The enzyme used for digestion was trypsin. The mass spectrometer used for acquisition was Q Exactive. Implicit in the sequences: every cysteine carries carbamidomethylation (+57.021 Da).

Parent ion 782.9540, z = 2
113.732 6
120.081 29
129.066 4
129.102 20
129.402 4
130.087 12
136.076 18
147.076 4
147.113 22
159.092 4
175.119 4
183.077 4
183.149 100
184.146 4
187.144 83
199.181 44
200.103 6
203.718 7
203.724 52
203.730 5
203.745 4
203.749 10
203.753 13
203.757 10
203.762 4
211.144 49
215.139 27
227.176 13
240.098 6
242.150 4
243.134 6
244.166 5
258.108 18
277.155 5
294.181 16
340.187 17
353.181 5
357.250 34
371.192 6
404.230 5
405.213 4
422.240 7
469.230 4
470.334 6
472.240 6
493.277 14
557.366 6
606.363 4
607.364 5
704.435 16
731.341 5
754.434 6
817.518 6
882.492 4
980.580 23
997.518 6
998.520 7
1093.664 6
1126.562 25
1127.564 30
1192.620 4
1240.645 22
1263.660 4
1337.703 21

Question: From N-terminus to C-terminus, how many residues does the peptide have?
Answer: 13 amino acid residues.

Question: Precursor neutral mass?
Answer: 1563.893 Da, which is the difference m/z − 1.00728 multiplied by 2.

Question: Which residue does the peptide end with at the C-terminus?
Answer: K (lysine).

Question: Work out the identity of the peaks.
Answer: 120.08: imm. F, 129.10: y1-H2O, 130.09: y1-NH3, 136.08: imm. Y, 147.11: y1, 187.14: a2, 215.14: b2, 353.18: int. LEQ-H2O, 357.25: y3, 371.19: int. LEQ, 405.21: int. QIY, 470.33: y4, 472.24: b4, 557.37: y5, 704.44: y6, 817.52: y7, 980.58: y8, 1093.66: y9

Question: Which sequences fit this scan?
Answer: TLEQIYLFSLPIK [very high, 99%]

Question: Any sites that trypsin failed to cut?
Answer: None present.

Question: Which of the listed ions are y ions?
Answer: y1, y3, y4, y5, y6, y7, y8 and y9.

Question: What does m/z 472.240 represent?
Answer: Ion b4 is the peak at m/z 472.240: the first 4 residues (TLEQ), charge 1+.

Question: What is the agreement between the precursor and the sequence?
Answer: The m/z calculates to 782.9529, so the error is +1.4 ppm.